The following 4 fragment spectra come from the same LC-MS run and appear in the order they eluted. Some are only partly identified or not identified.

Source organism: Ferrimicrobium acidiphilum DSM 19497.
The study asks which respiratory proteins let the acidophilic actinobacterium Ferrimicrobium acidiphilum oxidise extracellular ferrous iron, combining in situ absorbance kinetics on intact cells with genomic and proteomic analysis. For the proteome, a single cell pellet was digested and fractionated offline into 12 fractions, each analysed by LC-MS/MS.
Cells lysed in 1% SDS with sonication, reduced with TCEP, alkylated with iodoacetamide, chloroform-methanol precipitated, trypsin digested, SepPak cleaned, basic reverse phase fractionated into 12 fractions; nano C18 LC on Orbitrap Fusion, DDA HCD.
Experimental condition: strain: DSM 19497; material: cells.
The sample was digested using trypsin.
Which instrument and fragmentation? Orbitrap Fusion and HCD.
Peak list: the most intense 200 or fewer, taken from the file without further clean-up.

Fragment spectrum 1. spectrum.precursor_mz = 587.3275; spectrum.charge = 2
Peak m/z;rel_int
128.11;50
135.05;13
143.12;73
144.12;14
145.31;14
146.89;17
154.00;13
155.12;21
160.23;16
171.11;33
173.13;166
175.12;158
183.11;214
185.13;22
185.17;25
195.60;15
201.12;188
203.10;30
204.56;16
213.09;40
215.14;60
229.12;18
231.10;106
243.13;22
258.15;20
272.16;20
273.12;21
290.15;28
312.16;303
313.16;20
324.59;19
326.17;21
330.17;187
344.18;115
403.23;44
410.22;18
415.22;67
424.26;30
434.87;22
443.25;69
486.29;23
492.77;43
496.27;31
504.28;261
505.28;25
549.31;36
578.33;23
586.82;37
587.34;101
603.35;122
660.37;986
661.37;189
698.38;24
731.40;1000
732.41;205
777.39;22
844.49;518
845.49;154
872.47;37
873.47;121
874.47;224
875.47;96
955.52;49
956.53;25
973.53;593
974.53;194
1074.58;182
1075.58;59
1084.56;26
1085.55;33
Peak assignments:
mz,ion
175.12,y1 +R
290.15,y2 +D
403.23,y3 +I
504.28,y4 +T
603.35,y5 +V
660.37,y6 +G
731.40,y7 +A
844.49,y8 +L
973.53,y9 +E
1074.58,y10 +T
201.12,b2 +VT
330.17,b3 +E
443.25,b4 +L
273.12,y2-NH3
955.52,y9-H2O
183.11,b2-H2O
312.16,b3-H2O
496.27,b5-H2O
173.13,a2
578.33,parent-H2O(2+)
185.13,LA internal
203.10,TE-CO internal
213.09,TE-H2O internal
215.14,TI internal
231.10,TE internal
243.13,EL internal
258.15,GVT internal
326.17,TEL-H2O internal
344.18,TEL internal
415.22,TELA internal
313.16,b3-H2O+i
661.37,y6+i
732.41,y7+i
845.49,y8+i
974.53,y9+i
1075.58,y10+i
Sequence: VTELAGVTIDR, probability 99%
Intensity explained: 83%; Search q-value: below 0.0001

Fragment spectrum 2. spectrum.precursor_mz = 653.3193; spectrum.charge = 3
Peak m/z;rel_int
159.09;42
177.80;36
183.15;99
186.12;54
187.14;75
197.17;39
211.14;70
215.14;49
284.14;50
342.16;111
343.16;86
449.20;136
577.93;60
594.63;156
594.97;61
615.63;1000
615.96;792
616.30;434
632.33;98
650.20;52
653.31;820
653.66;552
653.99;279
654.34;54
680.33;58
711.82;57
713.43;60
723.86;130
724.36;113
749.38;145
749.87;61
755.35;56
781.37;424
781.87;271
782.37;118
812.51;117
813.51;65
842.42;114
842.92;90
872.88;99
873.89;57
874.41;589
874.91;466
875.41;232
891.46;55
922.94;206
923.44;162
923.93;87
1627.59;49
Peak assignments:
mz,ion
680.33,y11(2+)
723.86,y12(2+) +S
781.37,y13(2+) +D
874.41,y14(2+) +W
922.94,y15(2+) +P
615.63,y15(3+)
211.14,b2 +LP
749.38,y13-CH4SO(2+)
842.42,y14-CH4SO(2+)
183.15,a2
159.09,Imm-W
615.96,y15(3+)+i
616.30,y15(3+)+2i
749.87,y13-CH4SO(2+)+i
781.87,y13(2+)+i
782.37,y13(2+)+2i
842.92,y14-CH4SO(2+)+i
874.91,y14(2+)+i
875.41,y14(2+)+2i
923.44,y15(2+)+i
923.93,y15(2+)+2i
Sequence: LPWDSLRPEQM(ox)SPTER, probability 90%
Intensity explained: 62%; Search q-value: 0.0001

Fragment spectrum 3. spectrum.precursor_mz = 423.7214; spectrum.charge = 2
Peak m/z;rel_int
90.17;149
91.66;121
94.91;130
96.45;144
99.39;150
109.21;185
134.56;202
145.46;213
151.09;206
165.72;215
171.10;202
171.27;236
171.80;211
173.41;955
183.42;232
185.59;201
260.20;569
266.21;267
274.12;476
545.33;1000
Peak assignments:
mz,ion
260.20,y2 +IK
545.33,y5 +GLD
274.12,a2
Sequence: DWGLDIK, probability 75%

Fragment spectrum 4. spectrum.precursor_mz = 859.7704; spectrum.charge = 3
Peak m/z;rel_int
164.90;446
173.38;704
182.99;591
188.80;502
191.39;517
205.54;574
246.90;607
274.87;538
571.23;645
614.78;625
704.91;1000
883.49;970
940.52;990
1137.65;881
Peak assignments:
mz,ion
1137.65,y11
704.91,y14(2+) +ASL
883.49,y17(2+) +DEL
571.23,b5
Sequence: (pyro)-QMVNDQLDELASLVDTAGALVVHR, probability 60%